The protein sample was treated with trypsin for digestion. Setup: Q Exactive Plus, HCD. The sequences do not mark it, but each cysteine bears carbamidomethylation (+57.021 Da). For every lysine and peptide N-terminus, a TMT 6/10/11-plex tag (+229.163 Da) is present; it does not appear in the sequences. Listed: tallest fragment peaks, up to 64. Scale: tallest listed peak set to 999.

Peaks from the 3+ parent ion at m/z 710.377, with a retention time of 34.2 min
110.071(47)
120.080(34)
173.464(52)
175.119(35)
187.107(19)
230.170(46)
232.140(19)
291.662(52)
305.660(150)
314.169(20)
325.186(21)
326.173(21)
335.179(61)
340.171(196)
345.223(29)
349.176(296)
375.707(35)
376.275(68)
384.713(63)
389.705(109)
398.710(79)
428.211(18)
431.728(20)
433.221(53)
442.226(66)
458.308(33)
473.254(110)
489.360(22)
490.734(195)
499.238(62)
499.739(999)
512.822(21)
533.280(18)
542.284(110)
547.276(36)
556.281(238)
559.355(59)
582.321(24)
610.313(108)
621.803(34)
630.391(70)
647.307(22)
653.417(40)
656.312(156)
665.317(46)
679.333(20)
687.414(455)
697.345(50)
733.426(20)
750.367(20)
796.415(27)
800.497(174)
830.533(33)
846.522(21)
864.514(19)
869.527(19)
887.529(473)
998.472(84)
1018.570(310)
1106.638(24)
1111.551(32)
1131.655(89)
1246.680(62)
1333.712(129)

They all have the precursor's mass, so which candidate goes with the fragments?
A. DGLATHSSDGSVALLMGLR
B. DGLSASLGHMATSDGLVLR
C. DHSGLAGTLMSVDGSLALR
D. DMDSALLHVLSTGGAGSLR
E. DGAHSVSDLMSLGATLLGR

E. b and y ions that find a matching peak: 2 for A, 1 for B, 2 for C, 1 for D and 28 for E.

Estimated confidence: 99%
Peak assignments: {"immonium H": 110.071, "y1": 175.119, "internal SV": 187.107, "cleaved tag": 230.170, "y2": 232.140, "b4++": 305.660, "b5-H2O++": 340.171, "y3": 345.223, "b5++": 349.176, "b6-H2O++": 389.705, "b6++": 398.710, "b7-H2O++": 433.221, "b7++": 442.226, "y4": 458.308, "b3": 473.254, "b8-H2O++": 490.734, "b8++": 499.739, "b9-H2O++": 547.276, "b9++": 556.281, "y5": 559.355, "a4": 582.321, "b4": 610.313, "b10++": 621.803, "y6": 630.391, "b11-H2O++": 656.312, "b11++": 665.317, "b5-H2O": 679.333, "y7": 687.414, "b5": 697.345, "b13++": 750.367, "b6": 796.415, "y8": 800.497, "y9-H2O": 869.527, "y9": 887.529, "b8": 998.472, "y10": 1018.570, "b9": 1111.551, "y11": 1131.655, "y12": 1246.680, "y13": 1333.712}